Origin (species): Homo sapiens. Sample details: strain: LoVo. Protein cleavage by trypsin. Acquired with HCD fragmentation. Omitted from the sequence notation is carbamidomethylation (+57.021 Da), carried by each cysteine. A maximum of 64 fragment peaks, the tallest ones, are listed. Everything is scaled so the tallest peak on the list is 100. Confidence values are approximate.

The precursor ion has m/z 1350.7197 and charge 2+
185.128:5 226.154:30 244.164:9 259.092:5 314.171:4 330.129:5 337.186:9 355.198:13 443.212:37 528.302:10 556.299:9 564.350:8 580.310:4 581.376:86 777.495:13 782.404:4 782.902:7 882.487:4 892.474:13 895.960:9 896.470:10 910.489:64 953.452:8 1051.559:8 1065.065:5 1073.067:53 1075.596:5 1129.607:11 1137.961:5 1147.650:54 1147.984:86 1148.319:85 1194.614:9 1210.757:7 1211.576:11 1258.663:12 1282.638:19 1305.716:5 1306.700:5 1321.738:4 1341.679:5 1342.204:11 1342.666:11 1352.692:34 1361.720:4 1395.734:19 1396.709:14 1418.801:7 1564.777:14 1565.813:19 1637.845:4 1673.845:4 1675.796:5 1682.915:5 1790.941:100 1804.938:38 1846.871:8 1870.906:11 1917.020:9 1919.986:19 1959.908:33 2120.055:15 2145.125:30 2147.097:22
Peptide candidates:
1) IAEELPKEPQGIIACCNPVPPLVR (0.99)
Modified residues: only the fixed ones
Protein match: Exosome complex component 10 (EXOSC10, Q01780)
Taxon: Homo sapiens
Residues the ladder does not order: I1-A2, P6-K7, P9-Q10, G11-I12, A14-C15, C16-N17, P18-V19, P20-R24
Matched peaks:
1790.941,y16
581.376,y5
910.489,b8
1073.067,y19(2+)
443.212,b4
226.154,int PK
2145.125,y19
1565.813,y14
1395.734,y12
1282.638,y11
1919.986,y17
2120.055,b19
892.474,b8-18
777.495,y7
355.198,int PKE
1258.663,y22(2+)
1342.204,precursor-17(2+)
1129.607,y20(2+)
528.302,a5
556.299,b5
337.186,int PKE-18
895.960,y16(2+)
1051.559,y9
953.452,b17-18(2+)
564.350,y5-17
1418.801,b13
259.092,int EE
185.128,b2
330.129,int AEE
1305.716,b12
882.487,a8
314.171,b3
580.310,int PKEPQ